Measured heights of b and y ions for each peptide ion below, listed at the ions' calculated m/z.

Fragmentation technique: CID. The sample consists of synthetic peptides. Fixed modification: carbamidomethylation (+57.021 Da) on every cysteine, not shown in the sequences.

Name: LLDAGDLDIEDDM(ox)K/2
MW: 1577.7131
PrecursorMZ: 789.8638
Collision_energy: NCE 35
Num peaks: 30
227.175 5 b2
294.148 13 y2
342.202 28 b3
409.175 17 y3
413.239 10 b4
441.181 4 y7^2
470.261 11 b5
497.724 4 y8^2
524.202 46 y4
555.237 4 y9^2
583.748 13 y10^2
585.288 36 b6
619.266 12 y11^2
653.245 74 y5
676.780 62 y12^2
698.372 45 b7
733.322 34 y13^2
766.329 59 y6
813.399 29 b8
881.356 100 y7
926.483 32 b9
994.440 57 y8
1055.526 21 b10
1109.467 33 y9
1166.488 76 y10
1170.552 19 b11
1237.525 37 y11
1285.579 13 b12
1352.552 79 y12
1432.615 5 b13

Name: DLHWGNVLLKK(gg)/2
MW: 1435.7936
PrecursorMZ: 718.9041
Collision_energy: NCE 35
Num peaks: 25
229.118 1 b2
261.156 21 y1
357.747 12 y5^2
362.164 3 b6^2
366.177 34 b3
389.251 26 y2
411.698 1 b7^2
443.279 6 y7^2
502.335 15 y3
524.782 2 b9^2
536.319 4 y8^2
552.257 16 b4
588.830 2 b10^2
604.849 69 y9^2
609.278 9 b5
615.419 17 y4
661.391 100 y10^2
723.321 1 b6
822.389 16 b7
828.530 7 y6
885.552 48 y7
935.473 16 b8
1048.557 28 b9
1071.631 41 y8
1176.652 20 b10

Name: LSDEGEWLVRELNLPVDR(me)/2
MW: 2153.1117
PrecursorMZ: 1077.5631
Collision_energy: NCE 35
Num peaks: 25
500.283 8 y4
563.322 3 y9^2
593.299 1 b10^2
613.367 4 y5
669.399 2 y11^2
714.362 2 b12^2
727.410 5 y6
762.438 26 y12^2
771.383 2 b13^2
817.336 1 b7
827.925 2 b14^2
840.494 11 y7
855.470 37 y14^2
919.992 100 y15^2
930.420 4 b8
969.536 11 y8
977.505 11 y16^2
1029.489 5 b9
1125.637 1 y9
1185.590 3 b10
1314.632 5 b11
1427.717 3 b12
1541.759 3 b13
1654.844 8 b14
1965.992 28 b17